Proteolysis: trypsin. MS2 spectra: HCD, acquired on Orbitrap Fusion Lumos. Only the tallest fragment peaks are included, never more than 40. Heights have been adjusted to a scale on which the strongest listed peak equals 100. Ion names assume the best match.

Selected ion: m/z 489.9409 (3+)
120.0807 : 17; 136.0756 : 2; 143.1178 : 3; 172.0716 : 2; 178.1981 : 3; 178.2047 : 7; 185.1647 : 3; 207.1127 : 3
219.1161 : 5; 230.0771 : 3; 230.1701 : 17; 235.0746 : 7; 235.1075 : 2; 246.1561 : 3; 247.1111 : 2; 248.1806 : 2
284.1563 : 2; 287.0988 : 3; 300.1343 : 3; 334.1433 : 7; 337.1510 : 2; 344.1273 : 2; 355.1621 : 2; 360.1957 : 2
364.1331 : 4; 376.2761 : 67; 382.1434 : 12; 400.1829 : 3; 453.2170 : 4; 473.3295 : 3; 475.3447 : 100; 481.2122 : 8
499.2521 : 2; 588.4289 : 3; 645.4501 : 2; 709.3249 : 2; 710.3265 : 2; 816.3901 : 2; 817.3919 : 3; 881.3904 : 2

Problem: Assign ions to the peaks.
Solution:
y2	475.3447
y1	376.2761
tag ion	230.1701
imm(F)	120.0807
b3	382.1434
b4	481.2122
internal SM(ox)	235.0746
internal SM(ox)V	334.1433
internal M(ox)V-CO	219.1161
b3-H2O	364.1331
a4	453.2170
internal DNG	287.0988
internal DN	230.0771
a2	207.1127
y3	588.4289
internal IDNG	400.1829
internal M(ox)V	247.1111
b2	235.1075
b8-CH4SO	816.3901
internal M(ox)VI	360.1957
internal NG	172.0716
y4	645.4501
b6	709.3249

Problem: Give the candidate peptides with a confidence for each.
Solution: FSM(ox)VIDNGIVK(tmt)
Confidence in the match: 99%
Competing matches: none

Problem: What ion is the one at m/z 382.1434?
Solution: m/z 382.1434 is due to b3, that is, the first 3 residues (FSM), charge 1+.

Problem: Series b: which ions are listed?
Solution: b2, b3, b4 and b6.

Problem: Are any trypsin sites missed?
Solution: It has none.

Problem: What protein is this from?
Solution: Peroxiredoxin-5, mitochondrial (Prdx5, P99029), residues 177 to 187.